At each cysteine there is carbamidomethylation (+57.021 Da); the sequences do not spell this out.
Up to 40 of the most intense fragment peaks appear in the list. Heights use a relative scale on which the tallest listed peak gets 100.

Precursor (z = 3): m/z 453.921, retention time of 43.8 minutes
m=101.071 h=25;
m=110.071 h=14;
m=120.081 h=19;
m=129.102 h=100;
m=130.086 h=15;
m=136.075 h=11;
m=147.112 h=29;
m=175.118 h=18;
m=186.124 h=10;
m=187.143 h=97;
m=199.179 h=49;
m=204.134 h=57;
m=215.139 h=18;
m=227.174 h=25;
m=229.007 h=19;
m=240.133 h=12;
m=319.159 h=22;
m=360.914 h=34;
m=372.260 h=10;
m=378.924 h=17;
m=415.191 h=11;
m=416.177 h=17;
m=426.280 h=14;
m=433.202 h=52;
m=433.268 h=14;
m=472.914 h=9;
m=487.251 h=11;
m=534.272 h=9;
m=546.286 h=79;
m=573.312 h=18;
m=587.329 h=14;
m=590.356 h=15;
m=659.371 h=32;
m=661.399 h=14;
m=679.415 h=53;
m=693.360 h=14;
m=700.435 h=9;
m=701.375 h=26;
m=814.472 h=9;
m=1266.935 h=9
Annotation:
m/z 129.102: y1-H2O
m/z 187.143: a2
m/z 546.286: y5
m/z 204.134: y2
m/z 433.202: y4
m/z 199.179: internal IL-CO
m/z 659.371: y6
m/z 147.112: y1
m/z 701.375: b6
m/z 101.071: imm Q
m/z 227.174: internal IL
m/z 319.159: y3
m/z 573.312: y10 2+
m/z 215.139: b2
m/z 416.177: y4-NH3
m/z 130.086: y1-NH3
m/z 415.191: y4-H2O
m/z 487.251: internal KETQ
m/z 186.124: y2-H2O
m/z 814.472: b7
Hits:
1. TLKETQILNDGK, probability 99%
Explained intensity: 68%
Bonds covered: 7 of 11
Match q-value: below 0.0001
Species: Bacillus atrophaeus
Neutral mass: 1358.741 Da

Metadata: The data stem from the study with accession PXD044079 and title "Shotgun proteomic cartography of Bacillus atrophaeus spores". The sample was sourced from Bacillus atrophaeus ATCC 9372. Sample details: strain: ATCC 9372; material: spores; extract: SDS-PAGE single band, trypsin digest. The proteins underwent trypsin digestion. Instrument = Q Exactive HF.